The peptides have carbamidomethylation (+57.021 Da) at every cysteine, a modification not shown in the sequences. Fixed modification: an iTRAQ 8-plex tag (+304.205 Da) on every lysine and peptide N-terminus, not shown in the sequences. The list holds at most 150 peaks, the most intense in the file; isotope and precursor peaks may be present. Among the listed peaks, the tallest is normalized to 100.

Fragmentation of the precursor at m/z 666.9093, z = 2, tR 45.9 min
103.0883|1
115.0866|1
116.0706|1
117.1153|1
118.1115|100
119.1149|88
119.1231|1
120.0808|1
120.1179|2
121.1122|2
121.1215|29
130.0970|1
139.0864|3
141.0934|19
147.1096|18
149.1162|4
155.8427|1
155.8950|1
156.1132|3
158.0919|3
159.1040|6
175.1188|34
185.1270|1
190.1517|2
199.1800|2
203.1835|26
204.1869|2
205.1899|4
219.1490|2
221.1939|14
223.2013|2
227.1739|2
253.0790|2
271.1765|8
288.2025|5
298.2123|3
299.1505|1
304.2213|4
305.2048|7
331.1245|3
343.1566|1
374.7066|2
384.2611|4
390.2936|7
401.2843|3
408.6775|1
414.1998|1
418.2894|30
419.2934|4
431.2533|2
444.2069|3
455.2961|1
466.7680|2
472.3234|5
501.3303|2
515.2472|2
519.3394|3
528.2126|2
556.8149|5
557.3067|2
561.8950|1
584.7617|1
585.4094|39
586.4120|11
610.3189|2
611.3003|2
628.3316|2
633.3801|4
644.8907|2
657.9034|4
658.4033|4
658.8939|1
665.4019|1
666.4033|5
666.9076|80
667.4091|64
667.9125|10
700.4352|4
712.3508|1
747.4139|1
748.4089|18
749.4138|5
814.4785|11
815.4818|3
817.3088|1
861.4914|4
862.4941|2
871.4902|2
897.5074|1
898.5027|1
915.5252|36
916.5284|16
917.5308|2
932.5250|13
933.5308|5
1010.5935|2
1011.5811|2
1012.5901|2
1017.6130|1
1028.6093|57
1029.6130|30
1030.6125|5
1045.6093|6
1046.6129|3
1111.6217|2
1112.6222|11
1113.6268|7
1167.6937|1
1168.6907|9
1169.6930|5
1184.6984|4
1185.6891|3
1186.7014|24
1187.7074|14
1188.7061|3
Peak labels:
175.1188 y1
288.2025 y2
401.2843 y3
472.3234 y4
585.4094 y5
700.4352 y6
814.4785 y7
915.5252 y8
418.2894 b1
519.3394 b2
633.3801 b3
748.4089 b4
861.4914 b5
932.5250 b6
1045.6093 b7
158.0919 y1-17
271.1765 y2-17
384.2611 y3-17
455.2961 y4-17
897.5074 y8-18
501.3303 b2-18
1028.6093 b7-17
390.2936 a1
1017.6130 a7
657.9034 precursor-18(2+)
658.4033 precursor-17(2+)
666.9076 precursor(2+)
185.1270 internal IA
199.1800 internal LI-28
227.1739 internal LI
298.2123 internal IAL
331.1245 internal TND
343.1566 internal NDI
444.2069 internal TNDI
117.1153 reporter
118.1115 reporter
119.1149 reporter
120.1179 reporter
121.1122 reporter
121.1215 reporter
419.2934 b1 13C
586.4120 y5 13C
667.4091 precursor(2+) 13C
667.9125 precursor(2+) 13C2
749.4138 b4 13C
815.4818 y7 13C
862.4941 b5 13C
898.5027 y8-18 13C
916.5284 y8 13C
917.5308 y8 13C2
933.5308 b6 13C
1029.6130 b7-17 13C
1030.6125 b7-17 13C2
1046.6129 b7 13C
Sequence: LTNDIALIR
Assignment confidence: low, 50%
Alternatives: LTNDLALIR, low, 50%
Precursor neutral mass: 1331.804 Da

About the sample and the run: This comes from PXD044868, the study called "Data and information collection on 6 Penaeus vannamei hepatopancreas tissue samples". Organism of origin: Penaeus vannamei. Sample details: material: hepatopancreas; treatment: white spot syndrome virus infection; time: 12 h post infection. Proteins were digested with trypsin. Spectra from Q Exactive HF.